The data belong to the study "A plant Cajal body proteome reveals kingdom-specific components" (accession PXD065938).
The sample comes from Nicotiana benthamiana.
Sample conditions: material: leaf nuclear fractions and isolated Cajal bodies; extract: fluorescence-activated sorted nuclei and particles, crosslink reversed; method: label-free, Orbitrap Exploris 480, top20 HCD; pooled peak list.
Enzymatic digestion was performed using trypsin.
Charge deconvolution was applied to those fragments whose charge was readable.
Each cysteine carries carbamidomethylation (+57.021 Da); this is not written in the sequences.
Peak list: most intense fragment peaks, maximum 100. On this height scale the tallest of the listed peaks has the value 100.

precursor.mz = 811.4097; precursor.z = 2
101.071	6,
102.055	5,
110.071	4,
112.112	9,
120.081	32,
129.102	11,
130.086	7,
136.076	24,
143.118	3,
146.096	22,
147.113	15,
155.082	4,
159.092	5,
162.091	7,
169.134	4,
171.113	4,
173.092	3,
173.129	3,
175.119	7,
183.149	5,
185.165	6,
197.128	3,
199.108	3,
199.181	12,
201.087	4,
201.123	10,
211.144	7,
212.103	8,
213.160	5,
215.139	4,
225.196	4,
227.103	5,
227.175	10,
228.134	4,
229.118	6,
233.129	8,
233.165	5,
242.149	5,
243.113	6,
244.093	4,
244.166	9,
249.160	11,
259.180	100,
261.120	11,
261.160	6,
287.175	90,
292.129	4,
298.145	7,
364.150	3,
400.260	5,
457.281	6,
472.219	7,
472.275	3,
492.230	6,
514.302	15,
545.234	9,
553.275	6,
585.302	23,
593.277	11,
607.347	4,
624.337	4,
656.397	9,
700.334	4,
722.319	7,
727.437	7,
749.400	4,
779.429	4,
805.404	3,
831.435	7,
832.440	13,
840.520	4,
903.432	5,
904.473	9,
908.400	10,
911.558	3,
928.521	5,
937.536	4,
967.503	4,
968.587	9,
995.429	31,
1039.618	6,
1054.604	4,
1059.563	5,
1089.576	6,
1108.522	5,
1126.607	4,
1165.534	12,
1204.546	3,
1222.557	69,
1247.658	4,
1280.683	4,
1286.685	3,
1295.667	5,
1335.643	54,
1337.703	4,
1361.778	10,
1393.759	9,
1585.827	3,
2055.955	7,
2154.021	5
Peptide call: (+26)-LFIGGISWETSEEK (85%)
PTMs: an acetaldehyde adduct on the N-terminus | Calculated monoisotopic mass: 1620.8035 Da | Error: +0.8 ppm | Explained intensity: 54% | Measured neutral mass: 1620.805 Da
Peaks accounted for: 147.113 [y1]; 492.230 [y4]; 593.277 [y5]; 722.319 [y6]; 908.400 [y7]; 995.429 [y8]; 1108.522 [y9]; 1165.534 [y10]; 1222.557 [y11]; 1335.643 [y12]; 287.175 [b2]; 400.260 [b3]; 457.281 [b4]; 514.302 [b5]; 129.102 [y1-H2O]; 130.086 [y1-NH3]; 1204.546 [y11-H2O]; 112.112 [a1]; 259.180 [a2]; 143.118 [int. IG-CO]; 171.113 [int. IG]; 173.129 [int. IS-CO]; 201.123 [int. IS]; 228.134 [int. IGG]; 233.165 [int. FI-CO]; 261.160 [int. FI]; 102.055 [imm. E]; 120.081 [imm. F]; 159.092 [imm. W]